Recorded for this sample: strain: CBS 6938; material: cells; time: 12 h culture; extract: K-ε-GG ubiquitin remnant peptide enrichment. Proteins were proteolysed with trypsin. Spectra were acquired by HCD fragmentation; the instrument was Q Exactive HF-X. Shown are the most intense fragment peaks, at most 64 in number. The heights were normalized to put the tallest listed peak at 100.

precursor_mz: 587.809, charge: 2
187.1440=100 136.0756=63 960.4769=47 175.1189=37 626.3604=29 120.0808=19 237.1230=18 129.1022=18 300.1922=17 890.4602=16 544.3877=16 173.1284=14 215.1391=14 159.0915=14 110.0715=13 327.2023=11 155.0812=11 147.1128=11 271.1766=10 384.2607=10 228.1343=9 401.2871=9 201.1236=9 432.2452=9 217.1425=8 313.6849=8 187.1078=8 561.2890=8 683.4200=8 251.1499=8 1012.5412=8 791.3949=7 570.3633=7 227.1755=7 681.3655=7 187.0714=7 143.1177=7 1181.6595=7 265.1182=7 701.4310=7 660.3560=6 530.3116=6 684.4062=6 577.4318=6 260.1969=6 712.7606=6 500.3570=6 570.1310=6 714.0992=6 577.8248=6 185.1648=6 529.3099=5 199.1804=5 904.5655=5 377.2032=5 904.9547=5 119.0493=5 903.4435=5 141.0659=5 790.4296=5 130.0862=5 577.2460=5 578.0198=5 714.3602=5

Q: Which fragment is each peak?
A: 147.11: y1 +K | 432.25: y4 +GVE | 561.29: y5 +E | 660.36: y6 +V | 960.48: y9 +GGW | 215.14: b2 +TI | 129.10: y1-H2O | 130.09: y1-NH3 | 187.14: a2 | 228.13: internal IGG | 159.09: Imm-W

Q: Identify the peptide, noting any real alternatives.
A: TIGGWVEGVEK
P(correct): 99%
Other possibilities: none in contention

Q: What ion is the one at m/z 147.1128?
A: The signal at m/z 147.1128 is annotated y1: the last residue (K), charge 1+.

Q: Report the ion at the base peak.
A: m/z 187.1440 is a2: the first 2 residues (TI), charge 1+, minus CO.